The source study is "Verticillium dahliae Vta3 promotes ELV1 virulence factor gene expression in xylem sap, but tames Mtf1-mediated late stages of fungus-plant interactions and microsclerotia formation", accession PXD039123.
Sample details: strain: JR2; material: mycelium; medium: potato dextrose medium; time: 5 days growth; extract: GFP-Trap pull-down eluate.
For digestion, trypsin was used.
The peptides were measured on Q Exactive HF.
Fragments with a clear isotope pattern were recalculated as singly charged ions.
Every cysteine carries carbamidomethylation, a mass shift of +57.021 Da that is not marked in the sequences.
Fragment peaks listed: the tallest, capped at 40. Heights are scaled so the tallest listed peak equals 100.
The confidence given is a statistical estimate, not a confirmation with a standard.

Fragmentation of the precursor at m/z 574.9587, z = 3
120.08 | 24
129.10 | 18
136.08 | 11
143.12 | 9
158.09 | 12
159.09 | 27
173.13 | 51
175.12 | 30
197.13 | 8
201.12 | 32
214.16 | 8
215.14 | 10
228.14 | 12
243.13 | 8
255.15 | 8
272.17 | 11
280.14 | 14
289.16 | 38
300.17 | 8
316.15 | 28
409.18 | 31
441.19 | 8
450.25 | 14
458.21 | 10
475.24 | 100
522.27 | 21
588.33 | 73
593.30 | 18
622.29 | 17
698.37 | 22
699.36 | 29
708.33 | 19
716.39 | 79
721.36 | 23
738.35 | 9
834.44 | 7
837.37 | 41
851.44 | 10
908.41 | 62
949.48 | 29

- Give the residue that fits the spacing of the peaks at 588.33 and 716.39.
  The observed gap, 128.06, agrees with the residue mass of glutamine (Q), 128.06.

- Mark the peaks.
  175.12 is y1 | 289.16 is y3 | 475.24 is y4 | 588.33 is y5 | 716.39 is y6 | 280.14 is b3 | 409.18 is b4 | 522.27 is b5 | 593.30 is b6 | 708.33 is b7 | 837.37 is b8 | 908.41 is b9 | 158.09 is y1-NH3 | 458.21 is y4-NH3 | 699.36 is y6-NH3 | 215.14 is internal EI-CO | 228.14 is internal VQ | 243.13 is internal EI | 272.17 is internal IW-CO | 300.17 is internal IW | 159.09 is W immonium

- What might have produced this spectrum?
  1. AAHEIADEAVQIWGGR (99%)

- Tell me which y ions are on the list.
  y1, y3, y4, y5 and y6.

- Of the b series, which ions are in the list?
  b3, b4, b5, b6, b7, b8 and b9.

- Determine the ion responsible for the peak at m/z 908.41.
  Assignment for m/z 908.41: b9, i.e. the first 9 residues (AAHEIADEA), charge 1+.

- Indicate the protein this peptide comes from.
  Cytochrome b5 heme-binding domain-containing protein (BJF96_g2658, A0AA44WNV3), residues 503 to 518; number of other genes with the same peptide: 1.